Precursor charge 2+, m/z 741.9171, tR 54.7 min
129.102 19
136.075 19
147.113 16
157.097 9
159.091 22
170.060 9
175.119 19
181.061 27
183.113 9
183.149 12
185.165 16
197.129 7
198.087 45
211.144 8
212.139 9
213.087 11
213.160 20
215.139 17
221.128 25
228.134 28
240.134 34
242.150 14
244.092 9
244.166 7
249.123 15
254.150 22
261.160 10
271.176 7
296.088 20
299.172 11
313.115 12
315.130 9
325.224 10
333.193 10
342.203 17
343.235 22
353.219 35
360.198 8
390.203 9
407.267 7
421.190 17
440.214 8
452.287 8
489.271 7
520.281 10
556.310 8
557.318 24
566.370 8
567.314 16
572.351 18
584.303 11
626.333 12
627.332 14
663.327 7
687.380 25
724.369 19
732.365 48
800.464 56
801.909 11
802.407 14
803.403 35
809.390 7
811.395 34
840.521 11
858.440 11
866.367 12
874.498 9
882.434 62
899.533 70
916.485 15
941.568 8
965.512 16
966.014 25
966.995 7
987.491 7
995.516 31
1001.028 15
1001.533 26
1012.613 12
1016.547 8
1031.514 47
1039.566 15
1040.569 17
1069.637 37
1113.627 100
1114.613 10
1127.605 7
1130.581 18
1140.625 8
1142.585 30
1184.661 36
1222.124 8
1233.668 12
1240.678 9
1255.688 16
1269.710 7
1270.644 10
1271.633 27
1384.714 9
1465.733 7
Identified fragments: a2 (129.102); b2 (157.097); y1 (175.119); b3 (228.134); int(ADG) (244.092); a4 (271.176); b4 (299.172); int(GAAD) (315.130); y3 (360.198); a7 (556.310); y5 (572.351); b7 (584.303); y6 (687.380); y7 (800.464); y8 (899.533); y9 (1012.613); y10 (1069.637); y11 (1184.661); y12 (1255.688)
Best match: VGAADGLVLDVLGQR
Estimated probability: 0.99
PTMs: none
Chemical formula: C64H111N19O21
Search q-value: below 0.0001
From protein: E3 ubiquitin-protein ligase RNF217 (RNF217, Q8TC41)
Position in protein: 139-153
Protein's organism: Homo sapiens
Neutral mass: 1481.820 Da

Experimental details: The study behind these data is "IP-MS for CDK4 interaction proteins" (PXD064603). This sample is of Homo sapiens origin. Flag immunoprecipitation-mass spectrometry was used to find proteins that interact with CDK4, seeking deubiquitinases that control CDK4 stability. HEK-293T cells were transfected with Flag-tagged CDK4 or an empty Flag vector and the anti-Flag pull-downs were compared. Experimental condition: strain: HEK-293T; material: cells; genotype: Flag empty vector; treatment: anti-Flag immunoprecipitation; time: 48 h after transfection; extract: Flag M2-agarose pull-down, SDS-PAGE. Cleavage enzyme: trypsin. Mass spectrometer: Orbitrap Fusion Lumos. Fragmentation method: HCD.